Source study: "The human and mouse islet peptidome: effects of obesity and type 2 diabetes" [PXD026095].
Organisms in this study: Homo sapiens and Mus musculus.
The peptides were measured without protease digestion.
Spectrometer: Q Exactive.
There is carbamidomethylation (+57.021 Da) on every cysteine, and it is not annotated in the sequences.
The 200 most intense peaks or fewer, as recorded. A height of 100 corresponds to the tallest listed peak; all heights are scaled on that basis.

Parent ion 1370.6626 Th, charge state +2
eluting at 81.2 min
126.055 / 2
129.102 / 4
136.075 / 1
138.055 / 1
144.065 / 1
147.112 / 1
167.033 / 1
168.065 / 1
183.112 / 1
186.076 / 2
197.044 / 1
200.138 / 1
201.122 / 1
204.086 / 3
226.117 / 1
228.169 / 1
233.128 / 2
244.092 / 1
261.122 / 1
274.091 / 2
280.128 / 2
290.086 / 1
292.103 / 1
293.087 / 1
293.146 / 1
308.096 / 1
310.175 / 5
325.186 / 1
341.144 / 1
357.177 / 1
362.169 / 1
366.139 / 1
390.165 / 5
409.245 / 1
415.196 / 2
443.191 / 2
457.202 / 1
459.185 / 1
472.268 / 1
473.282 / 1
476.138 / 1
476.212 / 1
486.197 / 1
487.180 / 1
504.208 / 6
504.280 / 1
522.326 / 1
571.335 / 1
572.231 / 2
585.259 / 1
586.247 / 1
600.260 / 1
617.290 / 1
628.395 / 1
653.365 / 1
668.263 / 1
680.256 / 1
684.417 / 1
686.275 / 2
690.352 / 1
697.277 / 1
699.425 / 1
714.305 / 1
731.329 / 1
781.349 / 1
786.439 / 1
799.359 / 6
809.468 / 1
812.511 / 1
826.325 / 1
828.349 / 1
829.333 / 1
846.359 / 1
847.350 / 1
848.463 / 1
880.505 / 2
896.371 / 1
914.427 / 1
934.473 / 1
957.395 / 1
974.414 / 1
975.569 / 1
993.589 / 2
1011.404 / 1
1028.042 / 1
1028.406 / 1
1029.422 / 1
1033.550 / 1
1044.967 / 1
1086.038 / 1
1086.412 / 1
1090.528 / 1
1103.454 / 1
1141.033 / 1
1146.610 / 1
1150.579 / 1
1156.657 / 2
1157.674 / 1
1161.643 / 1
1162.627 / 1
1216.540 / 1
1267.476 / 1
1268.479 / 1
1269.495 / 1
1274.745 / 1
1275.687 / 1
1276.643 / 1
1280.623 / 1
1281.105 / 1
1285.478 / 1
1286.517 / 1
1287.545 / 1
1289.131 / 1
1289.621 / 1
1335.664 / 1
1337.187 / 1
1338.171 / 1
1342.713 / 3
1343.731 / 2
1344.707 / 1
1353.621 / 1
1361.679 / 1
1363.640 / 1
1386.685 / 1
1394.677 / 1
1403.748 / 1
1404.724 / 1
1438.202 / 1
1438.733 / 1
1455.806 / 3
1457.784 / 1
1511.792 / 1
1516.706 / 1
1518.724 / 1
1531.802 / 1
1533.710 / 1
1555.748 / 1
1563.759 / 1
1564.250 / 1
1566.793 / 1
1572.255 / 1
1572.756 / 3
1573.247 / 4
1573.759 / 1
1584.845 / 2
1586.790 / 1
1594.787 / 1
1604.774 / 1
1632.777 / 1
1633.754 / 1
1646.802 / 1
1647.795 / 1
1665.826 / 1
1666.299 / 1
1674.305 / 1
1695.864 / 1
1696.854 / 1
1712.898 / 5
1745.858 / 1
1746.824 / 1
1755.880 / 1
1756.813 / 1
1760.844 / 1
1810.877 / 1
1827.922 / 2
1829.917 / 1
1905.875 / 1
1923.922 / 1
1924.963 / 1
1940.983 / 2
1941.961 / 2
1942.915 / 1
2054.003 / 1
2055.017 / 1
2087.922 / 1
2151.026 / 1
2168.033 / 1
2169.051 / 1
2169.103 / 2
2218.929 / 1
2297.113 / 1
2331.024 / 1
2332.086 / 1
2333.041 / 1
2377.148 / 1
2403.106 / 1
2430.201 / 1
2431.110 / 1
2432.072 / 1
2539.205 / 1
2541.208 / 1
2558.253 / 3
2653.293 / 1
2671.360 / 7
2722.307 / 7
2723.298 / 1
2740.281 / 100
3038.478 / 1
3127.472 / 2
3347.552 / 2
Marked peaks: 136.075 imm. Y; 280.128 b3; 293.146 y2-NH3; 310.175 y2; 357.177 int ENL; 390.165 int PYE; 409.245 y3; 415.196 a4; 443.191 b4; 457.202 int NLND; 472.268 int LARM; 487.180 int NDQE; 504.208 int PYEN; 522.326 y4; 572.231 b5; 617.290 int PYENL; 653.365 y5; 668.263 b6-H2O; 686.275 b6; 731.329 int PYENLN; 781.349 b7-H2O; 799.359 b7; 809.468 y6; 880.505 y7; 896.371 b8-NH3; 993.589 y8; 1011.404 b9-NH3; 1156.657 y9; 1342.713 y11; 1455.806 y12; 1584.845 y13; 1695.864 y14-NH3; 1696.854 y14-NH3 13C; 1712.898 y14; 1827.922 y15; 1941.961 y16; 2169.103 y18; 2332.086 b20; 2558.253 y21
Best match: [-17.0265]-QAPYENLNDQELGEYLARMLVKY, 0.99
Monoisotopic mass: 2739.3214 Da
Matched intensity: 25%
Backbone bonds with an ion: 19 of 22
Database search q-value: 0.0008
Source protein: Secretogranin-2 (Scg2, Q03517)
Organism: Mus musculus
Measured neutral mass: 2739.311 Da
Residues the ladder does not order: Q1-A2, G13-E14, K22-Y23